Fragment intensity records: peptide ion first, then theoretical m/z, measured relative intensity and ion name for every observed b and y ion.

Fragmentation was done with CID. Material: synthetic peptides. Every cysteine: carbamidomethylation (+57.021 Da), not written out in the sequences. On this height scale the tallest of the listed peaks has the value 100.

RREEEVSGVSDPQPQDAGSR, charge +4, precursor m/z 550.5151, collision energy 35
157.108 | 1 [b_2 2+]
175.119 | 1 [y_1]
191.103 | 1 [b_4 3+]
221.630 | 1 [b_3 2+]
234.117 | 1 [b_5 3+]
253.122 | 1 [y_5 2+]
262.151 | 1 [y_2]
267.140 | 1 [b_6 3+]
286.151 | 1 [b_4 2+]
296.151 | 1 [b_7 3+]
313.210 | 1 [b_2]
315.158 | 1 [b_8 3+]
317.151 | 1 [y_6 2+]
319.172 | 2 [y_3]
348.181 | 1 [b_9 3+]
350.672 | 1 [b_5 2+]
365.678 | 84 [y_7 2+]
377.191 | 1 [b_10 3+]
390.210 | 3 [y_4]
400.206 | 1 [b_6 2+]
415.534 | 1 [b_11 3+]
429.707 | 1 [y_8 2+]
442.252 | 1 [b_3]
443.723 | 2 [b_7 2+]
447.885 | 5 [b_12 3+]
472.233 | 2 [b_8 2+]
478.233 | 35 [y_9 2+]
505.237 | 6 [y_5]
521.767 | 7 [b_9 2+]
522.922 | 3 [b_14 3+]
535.747 | 2 [y_10 2+]
565.283 | 5 [b_10 2+]
565.608 | 5 [b_15 3+]
571.295 | 1 [b_4]
579.263 | 1 [y_11 2+]
603.950 | 1 [b_16 3+]
622.797 | 78 [b_11 2+]
627.629 | 3 [b_17 3+]
628.797 | 1 [y_12 2+]
633.295 | 3 [y_6]
657.308 | 3 [y_13 2+]
671.323 | 6 [b_12 2+]
675.647 | 1 [b_19 3+]
700.337 | 1 [b_5]
700.824 | 1 [y_14 2+]
730.348 | 51 [y_7]
735.353 | 100 [b_13 2+]
750.358 | 1 [y_15 2+]
799.406 | 1 [b_6]
847.908 | 1 [b_15 2+]
858.406 | 1 [y_8]
879.400 | 1 [y_17 2+]
886.438 | 1 [b_7]
905.422 | 1 [b_16 2+]
943.459 | 1 [b_8]
955.459 | 1 [y_9]
969.451 | 1 [b_18 2+]
1042.528 | 1 [b_9]
1070.486 | 1 [y_10]
1244.587 | 1 [b_11]

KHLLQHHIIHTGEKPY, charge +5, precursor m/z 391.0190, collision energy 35
127.087 | 1 [b_3 3+]
182.081 | 19 [y_1]
190.126 | 1 [b_3 2+]
204.118 | 1 [y_3 2+]
207.467 | 1 [b_5 3+]
253.154 | 2 [b_6 3+]
266.161 | 9 [b_2]
268.639 | 2 [y_4 2+]
277.805 | 2 [y_7 3+]
279.134 | 40 [y_2]
298.840 | 16 [b_7 3+]
315.499 | 13 [y_8 3+]
336.535 | 8 [b_8 3+]
347.674 | 100 [y_6 2+]
353.194 | 17 [y_9 3+]
374.229 | 5 [b_9 3+]
407.229 | 39 [y_3]
416.203 | 18 [y_7 2+]
444.567 | 56 [y_11 3+]
447.756 | 62 [b_7 2+]
453.598 | 3 [b_11 3+]
472.605 | 43 [b_12 3+]
472.745 | 43 [y_8 2+]
487.253 | 60 [y_12 3+]
492.329 | 9 [b_4]
504.299 | 12 [b_8 2+]
515.620 | 5 [b_13 3+]
524.948 | 30 [y_13 3+]
529.287 | 26 [y_9 2+]
536.271 | 23 [y_4]
558.318 | 5 [b_14 3+]
560.841 | 6 [b_9 2+]
562.642 | 15 [y_14 3+]
590.669 | 4 [b_15 3+]
593.293 | 37 [y_5]
597.817 | 19 [y_10 2+]
608.329 | 1 [y_15 3+]
620.388 | 2 [b_5]
629.370 | 7 [b_10 2+]
666.346 | 4 [y_11 2+]
694.341 | 12 [y_6]
708.405 | 1 [b_12 2+]
730.376 | 1 [y_12 2+]
757.447 | 1 [b_6]
772.926 | 1 [b_13 2+]
831.400 | 1 [y_7]
885.500 | 1 [b_15 2+]
894.506 | 1 [b_7]
911.989 | 1 [y_15 2+]
944.484 | 1 [y_8]

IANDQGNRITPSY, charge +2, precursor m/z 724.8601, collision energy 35
269.113 | 4 [y_2]
299.171 | 1 [b_3]
366.166 | 49 [y_3]
368.703 | 1 [y_6 2+]
414.198 | 2 [b_4]
435.215 | 1 [b_8 2+]
454.235 | 1 [y_8 2+]
467.214 | 12 [y_4]
491.757 | 1 [b_9 2+]
518.265 | 1 [y_9 2+]
542.257 | 4 [b_5]
542.281 | 4 [b_10 2+]
575.778 | 1 [y_10 2+]
580.298 | 1 [y_5]
590.807 | 2 [b_11 2+]
599.278 | 1 [b_6]
632.799 | 3 [y_11 2+]
634.323 | 7 [b_12 2+]
668.318 | 1 [y_12 2+]
713.321 | 1 [b_7]
736.399 | 1 [y_6]
850.442 | 1 [y_7]
869.422 | 4 [b_8]
907.463 | 4 [y_8]
982.506 | 19 [b_9]
1035.522 | 4 [y_9]
1083.554 | 100 [b_10]
1150.549 | 1 [y_10]
1264.592 | 1 [y_11]
1267.639 | 1 [b_12]
1335.629 | 1 [y_12]

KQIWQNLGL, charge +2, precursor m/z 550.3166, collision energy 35
189.123 | 35 [y_2]
257.161 | 6 [b_2]
302.207 | 12 [y_3]
370.245 | 72 [b_3]
399.716 | 8 [b_6 2+]
416.250 | 29 [y_4]
456.259 | 32 [b_7 2+]
484.769 | 48 [b_8 2+]
544.309 | 2 [y_5]
556.324 | 17 [b_4]
684.383 | 42 [b_5]
730.388 | 74 [y_6]
798.426 | 28 [b_6]
843.472 | 12 [y_7]
911.510 | 100 [b_7]
968.531 | 26 [b_8]
971.531 | 1 [y_8]

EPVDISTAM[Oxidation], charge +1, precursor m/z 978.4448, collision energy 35
326.171 | 1 [b_3]
338.138 | 6 [y_3]
425.170 | 39 [y_4]
441.198 | 3 [b_4]
538.254 | 11 [y_5]
554.282 | 29 [b_5]
641.314 | 14 [b_6]
653.281 | 20 [y_6]
742.362 | 34 [b_7]
752.349 | 5 [y_7]
813.399 | 100 [b_8]
849.402 | 2 [y_8]

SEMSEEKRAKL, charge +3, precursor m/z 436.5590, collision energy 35
132.102 | 1 [y_1]
217.082 | 16 [b_2]
244.171 | 1 [y_4 2+]
260.197 | 1 [y_2]
308.219 | 8 [y_5 2+]
331.234 | 1 [y_3]
348.122 | 1 [b_3]
372.740 | 3 [y_6 2+]
411.171 | 1 [b_7 2+]
437.261 | 1 [y_7 2+]
480.777 | 22 [y_8 2+]
487.335 | 1 [y_4]
489.221 | 1 [b_8 2+]
546.298 | 100 [y_9 2+]
564.197 | 1 [b_5]
588.788 | 4 [b_10 2+]
610.819 | 7 [y_10 2+]
615.430 | 1 [y_5]
693.240 | 1 [b_6]
744.473 | 1 [y_6]
821.335 | 1 [b_7]
873.515 | 1 [y_7]
960.547 | 1 [y_8]

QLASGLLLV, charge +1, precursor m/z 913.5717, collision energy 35
313.187 | 1 [b_3]
344.254 | 1 [y_3]
400.219 | 2 [b_4]
457.241 | 1 [b_5]
457.338 | 1 [y_4]
514.360 | 1 [y_5]
570.325 | 11 [b_6]
601.392 | 8 [y_6]
672.429 | 8 [y_7]
683.409 | 45 [b_7]
785.513 | 1 [y_8]
796.493 | 100 [b_8]

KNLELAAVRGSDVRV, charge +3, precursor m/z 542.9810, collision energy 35
187.132 | 1 [y_3 2+]
243.140 | 1 [b_4 2+]
243.145 | 1 [b_2]
274.187 | 12 [y_2]
288.161 | 1 [y_5 2+]
356.229 | 1 [b_3]
373.256 | 100 [y_3]
394.722 | 1 [y_7 2+]
420.253 | 1 [b_8 2+]
444.257 | 1 [y_8 2+]
479.775 | 2 [y_9 2+]
485.272 | 2 [b_4]
488.283 | 1 [y_4]
498.303 | 5 [b_9 2+]
515.294 | 7 [y_10 2+]
570.330 | 2 [b_11 2+]
571.836 | 8 [y_11 2+]
575.315 | 1 [y_5]
598.356 | 1 [b_5]
627.844 | 87 [b_12 2+]
632.336 | 2 [y_6]
636.357 | 13 [y_12 2+]
669.393 | 1 [b_6]
677.378 | 1 [b_13 2+]
692.899 | 33 [y_13 2+]
740.430 | 1 [b_7]
749.920 | 65 [y_14 2+]
755.428 | 7 [b_14 2+]
788.437 | 1 [y_7]
839.499 | 1 [b_8]
887.506 | 1 [y_8]
958.543 | 1 [y_9]
995.600 | 1 [b_9]
1029.580 | 1 [y_10]
1139.653 | 1 [b_11]
1254.680 | 1 [b_12]
1271.707 | 1 [y_12]
1353.749 | 1 [b_13]

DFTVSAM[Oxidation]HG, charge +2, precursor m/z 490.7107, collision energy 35
213.098 | 3 [y_2]
216.089 | 1 [y_4 2+]
263.103 | 26 [b_2]
309.139 | 1 [y_6 2+]
360.134 | 33 [y_3]
364.150 | 29 [b_3]
431.171 | 20 [y_4]
433.197 | 14 [y_8 2+]
453.195 | 23 [b_8 2+]
463.219 | 36 [b_4]
518.203 | 100 [y_5]
550.251 | 10 [b_5]
617.271 | 43 [y_6]
621.288 | 11 [b_6]
718.319 | 70 [y_7]
768.323 | 1 [b_7]
865.387 | 1 [y_8]
905.382 | 1 [b_8]